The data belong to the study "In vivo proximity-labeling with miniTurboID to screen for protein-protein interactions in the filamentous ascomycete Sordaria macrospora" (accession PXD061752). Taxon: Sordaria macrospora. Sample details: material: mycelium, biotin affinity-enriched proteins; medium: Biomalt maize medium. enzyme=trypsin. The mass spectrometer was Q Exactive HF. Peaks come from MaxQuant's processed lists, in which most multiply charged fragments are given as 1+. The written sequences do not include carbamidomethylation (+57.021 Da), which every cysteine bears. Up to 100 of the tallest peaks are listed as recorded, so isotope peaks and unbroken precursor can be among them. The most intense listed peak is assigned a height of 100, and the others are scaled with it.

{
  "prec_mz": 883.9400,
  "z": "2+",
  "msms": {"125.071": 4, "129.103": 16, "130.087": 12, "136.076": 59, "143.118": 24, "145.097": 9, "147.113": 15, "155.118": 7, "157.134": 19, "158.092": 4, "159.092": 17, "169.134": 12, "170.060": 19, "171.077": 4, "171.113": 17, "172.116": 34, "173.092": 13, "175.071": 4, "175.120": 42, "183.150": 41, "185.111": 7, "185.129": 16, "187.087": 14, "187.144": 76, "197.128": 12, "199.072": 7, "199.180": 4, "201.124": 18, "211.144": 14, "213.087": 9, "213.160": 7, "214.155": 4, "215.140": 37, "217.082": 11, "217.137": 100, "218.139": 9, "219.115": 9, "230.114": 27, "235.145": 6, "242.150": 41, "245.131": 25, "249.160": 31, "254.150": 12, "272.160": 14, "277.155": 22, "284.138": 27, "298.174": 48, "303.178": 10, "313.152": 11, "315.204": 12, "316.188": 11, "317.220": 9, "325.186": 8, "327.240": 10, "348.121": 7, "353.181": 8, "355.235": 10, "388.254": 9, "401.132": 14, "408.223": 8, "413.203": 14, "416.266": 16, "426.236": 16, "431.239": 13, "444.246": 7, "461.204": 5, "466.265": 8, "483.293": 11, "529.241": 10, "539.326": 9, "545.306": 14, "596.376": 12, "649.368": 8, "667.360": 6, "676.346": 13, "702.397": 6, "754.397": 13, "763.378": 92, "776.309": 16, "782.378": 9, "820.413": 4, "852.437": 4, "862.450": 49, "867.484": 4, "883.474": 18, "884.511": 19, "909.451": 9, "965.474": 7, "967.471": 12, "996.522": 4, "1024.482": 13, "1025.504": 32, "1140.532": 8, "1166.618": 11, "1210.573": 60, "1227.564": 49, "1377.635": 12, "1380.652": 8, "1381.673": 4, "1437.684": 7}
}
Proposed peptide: TITAGIWDMENFAGIK [99%]
Mods: none; Molecular formula: C80H123N19O24S; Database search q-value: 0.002; Organism: Sordaria macrospora; Measured neutral mass: 1765.865 Da; Order not shown by the fragments: T1-I2, M9-E10, N11-F12, G14-I15
Labelled peaks: y1 at 147.113, y3 at 317.220, y4 at 388.254, y6 at 649.368, y8 at 909.451, y9 at 1024.482, y10 at 1210.573, y12 at 1380.652, b2 at 215.140, b3 at 316.188, b5 at 444.246, y1-H2O at 129.103, y1-NH3 at 130.087, b2-H2O at 197.128, b3-H2O at 298.174, b5-H2O at 426.236, b6-H2O at 539.326, a2 at 187.144, internal-TAG at 230.114, internal-AGI at 242.150, immonium W at 159.092